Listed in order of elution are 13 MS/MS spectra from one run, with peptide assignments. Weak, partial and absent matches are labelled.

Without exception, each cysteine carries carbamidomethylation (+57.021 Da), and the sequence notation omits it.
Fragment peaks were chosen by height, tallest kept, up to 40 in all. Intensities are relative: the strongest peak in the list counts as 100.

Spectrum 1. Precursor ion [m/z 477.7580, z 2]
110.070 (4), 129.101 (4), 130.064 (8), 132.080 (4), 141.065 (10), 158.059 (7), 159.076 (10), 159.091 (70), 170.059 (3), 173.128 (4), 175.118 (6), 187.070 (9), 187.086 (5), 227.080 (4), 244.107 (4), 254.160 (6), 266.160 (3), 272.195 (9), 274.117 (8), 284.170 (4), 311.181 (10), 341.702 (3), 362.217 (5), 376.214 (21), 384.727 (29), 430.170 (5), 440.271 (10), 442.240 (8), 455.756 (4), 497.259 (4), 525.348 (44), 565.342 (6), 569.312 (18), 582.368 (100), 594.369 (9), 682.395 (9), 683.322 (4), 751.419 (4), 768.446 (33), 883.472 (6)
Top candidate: unidentified

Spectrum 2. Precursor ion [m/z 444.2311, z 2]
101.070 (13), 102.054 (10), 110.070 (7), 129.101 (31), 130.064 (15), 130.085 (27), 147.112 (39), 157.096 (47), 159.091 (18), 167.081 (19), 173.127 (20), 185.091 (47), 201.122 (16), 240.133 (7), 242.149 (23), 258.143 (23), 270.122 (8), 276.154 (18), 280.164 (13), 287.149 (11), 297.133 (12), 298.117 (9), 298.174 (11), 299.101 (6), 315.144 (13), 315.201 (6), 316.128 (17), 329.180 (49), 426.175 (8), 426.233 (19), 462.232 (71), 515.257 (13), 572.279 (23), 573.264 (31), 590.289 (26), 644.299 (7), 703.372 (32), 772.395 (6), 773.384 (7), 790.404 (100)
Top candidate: PSIQWEK (near certain)
Calculated monoisotopic mass: 886.4549 Da; Taxon: Flavobacterium johnsoniae
Peak labels: 101.070 imm Q, 102.054 imm E, 129.101 y1-H2O, 130.085 y1-NH3, 147.112 y1, 157.096 a2, 159.091 imm W, 167.081 b2-H2O, 173.127 SI-CO internal, 185.091 b2, 201.122 SI internal, 242.149 IQ internal, 258.143 y2-H2O, 276.154 y2, 280.164 b3-H2O, 287.149 QW-CO internal, 298.117 WE-H2O internal, 298.174 b3, 315.144 QW internal, 316.128 WE internal, 329.180 SIQ internal, 426.233 b4, 462.232 y3, 515.257 SIQW internal, 572.279 y4-H2O, 573.264 y4-NH3, 590.289 y4, 703.372 y5, 772.395 y6-H2O, 773.384 y6-NH3, 790.404 y6

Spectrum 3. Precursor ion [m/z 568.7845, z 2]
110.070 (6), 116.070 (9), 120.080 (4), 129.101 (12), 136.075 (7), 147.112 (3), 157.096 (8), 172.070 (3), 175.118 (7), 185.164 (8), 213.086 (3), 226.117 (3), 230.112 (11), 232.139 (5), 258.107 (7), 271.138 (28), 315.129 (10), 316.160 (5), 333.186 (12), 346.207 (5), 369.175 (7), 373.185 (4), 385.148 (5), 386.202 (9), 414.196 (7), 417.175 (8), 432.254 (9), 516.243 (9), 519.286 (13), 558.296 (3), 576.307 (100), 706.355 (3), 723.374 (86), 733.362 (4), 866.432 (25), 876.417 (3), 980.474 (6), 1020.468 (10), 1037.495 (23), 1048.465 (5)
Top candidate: VGNE(me)FGSVTGR (very likely)
Calculated monoisotopic mass: 1135.5622 Da; Taxon: Flavobacterium johnsoniae
Peak labels: 120.080 imm F, 129.101 a2, 157.096 b2, 172.070 GN internal, 175.118 y1, 230.112 NE(me)-CO internal, 232.139 y2, 258.107 NE(me) internal, 271.138 b3, 315.129 GNE(me) internal, 316.160 y3-NH3, 333.186 y3, 386.202 a4, 414.196 b4, 432.254 y4, 519.286 y5, 558.296 y6-H2O, 576.307 y6, 723.374 y7, 866.432 y8, 980.474 y9, 1020.468 y10-NH3, 1037.495 y10

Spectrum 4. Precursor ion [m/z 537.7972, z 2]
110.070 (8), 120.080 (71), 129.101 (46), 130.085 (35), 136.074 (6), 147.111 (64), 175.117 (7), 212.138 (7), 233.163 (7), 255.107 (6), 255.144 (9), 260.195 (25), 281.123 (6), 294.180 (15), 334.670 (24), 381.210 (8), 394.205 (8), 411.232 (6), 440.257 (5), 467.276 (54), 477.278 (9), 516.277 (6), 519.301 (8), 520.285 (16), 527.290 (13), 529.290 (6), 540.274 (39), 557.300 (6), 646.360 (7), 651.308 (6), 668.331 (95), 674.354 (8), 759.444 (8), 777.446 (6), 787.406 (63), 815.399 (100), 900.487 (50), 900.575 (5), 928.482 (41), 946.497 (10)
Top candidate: (+26)-DRLEQFLK (very likely)
Calculated monoisotopic mass: 1073.5869 Da; Taxon: Flavobacterium johnsoniae
Peak labels: 120.080 imm F, 129.101 y1-H2O, 130.085 y1-NH3, 147.111 y1, 260.195 y2, 281.123 b2-NH3, 334.670 b5^2+, 394.205 b3-NH3, 411.232 b3, 467.276 y7^2+, 527.290 RLEQ internal, 540.274 b4, 651.308 b5-NH3, 668.331 b5, 777.446 y6, 787.406 a6, 815.399 b6, 900.487 a7, 928.482 b7

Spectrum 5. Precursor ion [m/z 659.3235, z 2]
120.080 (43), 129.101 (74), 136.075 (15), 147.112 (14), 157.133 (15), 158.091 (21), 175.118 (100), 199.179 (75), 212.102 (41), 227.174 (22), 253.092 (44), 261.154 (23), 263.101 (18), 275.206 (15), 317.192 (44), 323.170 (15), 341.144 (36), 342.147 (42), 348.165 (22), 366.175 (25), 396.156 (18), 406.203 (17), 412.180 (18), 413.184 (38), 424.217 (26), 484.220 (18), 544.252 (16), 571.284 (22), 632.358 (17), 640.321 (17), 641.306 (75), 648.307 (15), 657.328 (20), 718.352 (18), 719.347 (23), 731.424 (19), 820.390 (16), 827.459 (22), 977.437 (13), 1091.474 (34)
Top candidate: ILNSGN(deam)FFYNK (very likely)
Calculated monoisotopic mass: 1316.6401 Da; Taxon: Flavobacterium johnsoniae
Peak labels: 120.080 imm F, 129.101 y1-H2O, 136.075 imm Y, 147.112 y1, 199.179 a2, 227.174 b2, 261.154 y2, 424.217 y3, 571.284 y4, 718.352 y5, 977.437 y8, 1091.474 y9

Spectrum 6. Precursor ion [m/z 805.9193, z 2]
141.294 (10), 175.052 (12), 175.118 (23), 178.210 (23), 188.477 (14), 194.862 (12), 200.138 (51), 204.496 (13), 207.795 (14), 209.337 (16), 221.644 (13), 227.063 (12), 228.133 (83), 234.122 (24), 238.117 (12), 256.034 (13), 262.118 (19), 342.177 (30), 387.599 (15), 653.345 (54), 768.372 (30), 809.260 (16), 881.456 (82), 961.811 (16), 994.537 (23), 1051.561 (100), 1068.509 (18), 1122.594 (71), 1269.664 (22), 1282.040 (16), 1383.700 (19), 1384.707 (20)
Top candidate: NLNFAGIIN(deam)NVQHR (near certain)
Calculated monoisotopic mass: 1609.8325 Da; Taxon: Flavobacterium johnsoniae
Peak labels: 175.118 y1, 200.138 a2, 228.133 b2, 234.122 NF-CO internal, 262.118 NF internal, 342.177 b3, 653.345 y5, 768.372 y6, 881.456 y7, 994.537 y8, 1051.561 y9, 1122.594 y10, 1269.664 y11, 1383.700 y12, 1384.707 y12 M+1

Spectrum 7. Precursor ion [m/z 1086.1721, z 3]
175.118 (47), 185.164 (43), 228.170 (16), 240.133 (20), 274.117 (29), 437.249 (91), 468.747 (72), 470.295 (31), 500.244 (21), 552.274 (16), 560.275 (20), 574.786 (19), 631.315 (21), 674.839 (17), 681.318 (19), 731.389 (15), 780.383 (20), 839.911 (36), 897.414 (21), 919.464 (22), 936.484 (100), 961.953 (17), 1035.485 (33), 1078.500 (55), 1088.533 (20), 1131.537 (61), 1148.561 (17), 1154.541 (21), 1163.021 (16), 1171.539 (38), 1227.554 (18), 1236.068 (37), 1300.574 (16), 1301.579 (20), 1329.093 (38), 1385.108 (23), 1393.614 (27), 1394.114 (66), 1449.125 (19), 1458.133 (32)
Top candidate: IVKEEGEEWSFNEGCLSIPDVREDVYR selected as M+1 (near certain)
Calculated monoisotopic mass: 3254.5190 Da; Taxon: Flavobacterium johnsoniae
Peak labels: 175.118 y1, 185.164 a2, 228.170 VK internal, 274.117 WS internal, 437.249 y3, 468.747 y7^2+, 470.295 b4, 500.244 DVRE internal, 552.274 y4, 574.786 y9^2+, 674.839 y11^2+, 681.318 y5, 731.389 y12^2+, 839.911 y14^2+, 897.414 b8-NH3, 919.464 y7-NH3, 936.484 y7, 1078.500 y18^2+, 1131.537 y9-NH3, 1148.561 y9, 1163.021 y19-NH3^2+, 1171.539 y19^2+, 1227.554 y20-NH3^2+, 1236.068 y20^2+, 1300.574 y21^2+, 1329.093 y22^2+, 1385.108 y23-NH3^2+, 1393.614 y23^2+, 1394.114 y23^2+ M+1, 1449.125 y24-H2O^2+, 1458.133 y24^2+

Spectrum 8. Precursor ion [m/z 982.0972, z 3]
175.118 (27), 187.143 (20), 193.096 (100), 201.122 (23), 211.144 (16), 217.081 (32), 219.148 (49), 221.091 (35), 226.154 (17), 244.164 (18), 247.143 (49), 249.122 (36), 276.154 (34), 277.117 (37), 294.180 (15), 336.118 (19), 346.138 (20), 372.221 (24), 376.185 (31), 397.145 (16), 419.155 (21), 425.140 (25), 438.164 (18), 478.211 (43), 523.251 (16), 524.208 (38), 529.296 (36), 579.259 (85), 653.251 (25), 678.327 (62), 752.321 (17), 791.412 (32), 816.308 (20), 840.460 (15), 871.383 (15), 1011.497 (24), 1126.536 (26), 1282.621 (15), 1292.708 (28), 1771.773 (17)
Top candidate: GYDTFVNDGHVEYYGVN(deam)GYIVTSDEK selected as M+2 (very likely)
Calculated monoisotopic mass: 2941.2930 Da; Taxon: Flavobacterium johnsoniae
Peak labels: 193.096 a2, 201.122 VT internal, 217.081 DT internal, 219.148 FV-CO internal, 221.091 b2, 247.143 FV internal, 249.122 TF internal, 276.154 y2, 336.118 b3, 419.155 b4-H2O, 478.211 y4, 579.259 y5, 678.327 y6, 791.412 y7, 1011.497 y9, 1282.621 y12

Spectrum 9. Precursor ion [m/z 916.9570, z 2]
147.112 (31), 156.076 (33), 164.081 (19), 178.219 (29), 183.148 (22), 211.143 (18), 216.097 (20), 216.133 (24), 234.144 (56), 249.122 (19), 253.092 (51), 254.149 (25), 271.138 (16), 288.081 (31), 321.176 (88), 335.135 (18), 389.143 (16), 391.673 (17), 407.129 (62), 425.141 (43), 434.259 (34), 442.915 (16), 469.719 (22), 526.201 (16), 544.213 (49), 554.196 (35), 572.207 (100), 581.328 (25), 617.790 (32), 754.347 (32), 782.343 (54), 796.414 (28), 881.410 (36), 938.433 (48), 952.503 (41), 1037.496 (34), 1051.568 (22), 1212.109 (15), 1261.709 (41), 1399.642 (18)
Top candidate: HN(deam)GDFPIVGVNTFLSSK (near certain)
Calculated monoisotopic mass: 1831.9105 Da; Taxon: Flavobacterium johnsoniae
Peak labels: 147.112 y1, 183.148 PI-CO internal, 211.143 PI internal, 216.097 NT internal, 216.133 y2-H2O, 234.144 y2, 249.122 TF internal, 253.092 b2, 271.138 GVN internal, 288.081 N(deam)GD internal, 321.176 y3, 407.129 b4-H2O, 425.141 b4, 434.259 y4, 469.719 b9^2+, 544.213 a5, 554.196 b5-H2O, 572.207 b5, 581.328 y5, 617.790 b12-H2O^2+, 754.347 a7, 782.343 b7, 796.414 y7, 881.410 b8, 938.433 b9, 952.503 y9, 1037.496 b10, 1051.568 y10, 1261.709 y12

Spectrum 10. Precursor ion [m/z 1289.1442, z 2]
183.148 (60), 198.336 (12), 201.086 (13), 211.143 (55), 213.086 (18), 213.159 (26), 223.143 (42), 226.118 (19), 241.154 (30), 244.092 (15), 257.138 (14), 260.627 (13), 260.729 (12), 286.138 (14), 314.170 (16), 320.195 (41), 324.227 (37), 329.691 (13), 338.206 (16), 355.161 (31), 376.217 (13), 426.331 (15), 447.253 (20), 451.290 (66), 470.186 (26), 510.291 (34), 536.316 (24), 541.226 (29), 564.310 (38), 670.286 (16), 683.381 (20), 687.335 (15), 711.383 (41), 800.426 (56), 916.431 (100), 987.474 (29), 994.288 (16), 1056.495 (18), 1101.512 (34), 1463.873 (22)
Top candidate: EALLHFPDAYYTLLEPQEWLK selected as M+1 (toss-up)
Peak labels: 201.086 b2, 314.170 b3, 536.316 a5, 564.310 b5, 683.381 a6, 711.383 b6, 800.426 y6

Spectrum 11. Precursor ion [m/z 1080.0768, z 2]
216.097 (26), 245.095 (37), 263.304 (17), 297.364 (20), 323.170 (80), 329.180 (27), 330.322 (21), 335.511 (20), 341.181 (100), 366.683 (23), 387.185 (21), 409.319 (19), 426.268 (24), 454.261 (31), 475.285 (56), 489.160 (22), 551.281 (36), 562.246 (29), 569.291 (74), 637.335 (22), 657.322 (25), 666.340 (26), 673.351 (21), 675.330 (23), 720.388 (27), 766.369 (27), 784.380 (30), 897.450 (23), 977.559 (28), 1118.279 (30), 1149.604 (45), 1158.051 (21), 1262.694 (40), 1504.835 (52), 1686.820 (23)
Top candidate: (+26)-VGTGLDSQILGDFEIISQIK (toss-up)
Peak labels: 216.097 SQ internal, 323.170 b4-H2O, 329.180 SQI internal, 341.181 b4, 387.185 TGLD internal, 426.268 a5, 454.261 b5, 475.285 y4, 551.281 b6-H2O, 569.291 b6, 766.369 b8-H2O, 784.380 b8, 977.559 y8, 1149.604 y10, 1262.694 y11

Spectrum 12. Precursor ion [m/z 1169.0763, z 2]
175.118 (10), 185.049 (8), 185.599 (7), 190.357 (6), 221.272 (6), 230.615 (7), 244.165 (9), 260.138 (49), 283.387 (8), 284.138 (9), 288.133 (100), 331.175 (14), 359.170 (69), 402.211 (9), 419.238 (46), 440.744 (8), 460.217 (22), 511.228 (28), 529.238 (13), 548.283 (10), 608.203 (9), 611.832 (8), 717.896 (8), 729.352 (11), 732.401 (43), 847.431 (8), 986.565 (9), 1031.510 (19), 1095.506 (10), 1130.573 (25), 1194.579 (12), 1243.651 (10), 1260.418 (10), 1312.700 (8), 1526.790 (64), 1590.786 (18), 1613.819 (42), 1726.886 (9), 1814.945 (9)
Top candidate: (+26)-NFATSISPWIVTM(ox)DALEPFR (very likely)
Calculated monoisotopic mass: 2336.1511 Da; Taxon: Flavobacterium johnsoniae
Peak labels: 175.118 y1, 260.138 a2, 284.138 PW internal, 288.133 b2, 331.175 a3, 359.170 b3, 402.211 y3-NH3, 419.238 y3, 460.217 b4, 529.238 b5-H2O, 548.283 y4, 729.352 b7-H2O, 732.401 y6, 847.431 y7, 1031.510 y9-CH4SO, 1095.506 y9, 1130.573 y10-CH4SO, 1194.579 y10, 1526.790 y13-CH4SO, 1590.786 y13, 1613.819 y14-CH4SO

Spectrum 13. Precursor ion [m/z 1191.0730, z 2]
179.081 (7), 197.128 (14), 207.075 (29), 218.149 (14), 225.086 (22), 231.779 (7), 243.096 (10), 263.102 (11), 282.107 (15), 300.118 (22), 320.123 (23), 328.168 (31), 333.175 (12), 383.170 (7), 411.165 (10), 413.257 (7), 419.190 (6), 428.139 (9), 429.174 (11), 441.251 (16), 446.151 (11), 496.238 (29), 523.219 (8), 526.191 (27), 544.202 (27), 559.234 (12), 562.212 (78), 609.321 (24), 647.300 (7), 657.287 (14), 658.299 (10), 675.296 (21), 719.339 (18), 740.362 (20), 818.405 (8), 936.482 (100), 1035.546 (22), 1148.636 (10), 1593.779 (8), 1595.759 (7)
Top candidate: (ac)-EAGFDIIDGDSAIVPVMLYDAK (likely)
Peak labels: 197.128 VP internal, 218.149 y2, 225.086 b2-H2O, 243.096 b2, 263.102 FD internal, 282.107 b3-H2O, 300.118 b3, 320.123 GFD internal, 328.168 PVM internal, 333.175 y3, 429.174 b4-H2O, 441.251 PVML internal, 496.238 y4, 523.219 MLYD internal, 544.202 b5-H2O, 562.212 b5, 609.321 y5, 647.300 a6, 657.287 b6-H2O, 675.296 b6, 719.339 PVMLYD internal, 740.362 y6, 936.482 y8, 1035.546 y9, 1148.636 y10, 1593.779 y15

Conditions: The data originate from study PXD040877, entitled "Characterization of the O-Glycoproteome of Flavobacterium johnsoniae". The sample was prepared from Flavobacterium johnsoniae UW101. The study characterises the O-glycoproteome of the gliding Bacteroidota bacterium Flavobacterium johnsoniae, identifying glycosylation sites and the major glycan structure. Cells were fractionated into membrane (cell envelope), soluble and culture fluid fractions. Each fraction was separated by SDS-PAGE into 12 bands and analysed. Enzyme used for proteolysis: trypsin. The mass spectrometer was Orbitrap Fusion Lumos.